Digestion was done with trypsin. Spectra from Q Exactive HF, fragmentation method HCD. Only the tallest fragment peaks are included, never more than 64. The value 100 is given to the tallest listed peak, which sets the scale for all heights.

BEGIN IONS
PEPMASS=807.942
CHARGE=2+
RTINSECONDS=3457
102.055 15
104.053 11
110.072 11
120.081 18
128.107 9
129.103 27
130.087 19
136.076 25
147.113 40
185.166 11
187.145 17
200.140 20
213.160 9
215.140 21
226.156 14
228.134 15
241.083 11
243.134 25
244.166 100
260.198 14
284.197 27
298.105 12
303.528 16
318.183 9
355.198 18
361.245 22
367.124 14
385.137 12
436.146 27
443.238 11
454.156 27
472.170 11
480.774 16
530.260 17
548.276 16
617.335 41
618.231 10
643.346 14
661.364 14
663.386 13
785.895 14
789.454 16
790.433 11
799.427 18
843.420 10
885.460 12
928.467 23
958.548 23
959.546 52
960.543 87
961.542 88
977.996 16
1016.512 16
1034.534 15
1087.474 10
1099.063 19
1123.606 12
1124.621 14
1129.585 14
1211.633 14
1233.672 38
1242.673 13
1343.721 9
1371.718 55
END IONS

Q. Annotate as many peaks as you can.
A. [(147.113, "y1"), (244.166, "y2"), (885.460, "b7"), (443.238, "b7^2"), (1016.512, "b8"), (1129.585, "b9"), (1242.673, "b10"), (1371.718, "b11"), (129.103, "y1-H2O"), (130.087, "y1-NH3"), (226.156, "y2-H2O"), (355.198, "y3-H2O"), (1343.721, "a11"), (799.427, "p-NH3^2"), (102.055, "imm(E)"), (104.053, "imm(M)")]

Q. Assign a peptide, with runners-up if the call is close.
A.
#1 RNEILQMMLLEPK	0.99

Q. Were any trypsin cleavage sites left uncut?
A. Yes: after R1 (1 in all).

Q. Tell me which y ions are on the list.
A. y1 and y2.

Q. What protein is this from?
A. Fe-S cluster assembly ATP-binding protein (DFP98_102299, A0A3D9KPG5, Cohnella phaseoli), residues 154 to 166; it is shared, with other genes numbering 1.

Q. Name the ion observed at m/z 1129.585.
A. The peak at m/z 1129.585 is b9: the first 9 residues (RNEILQMML), charge 1+.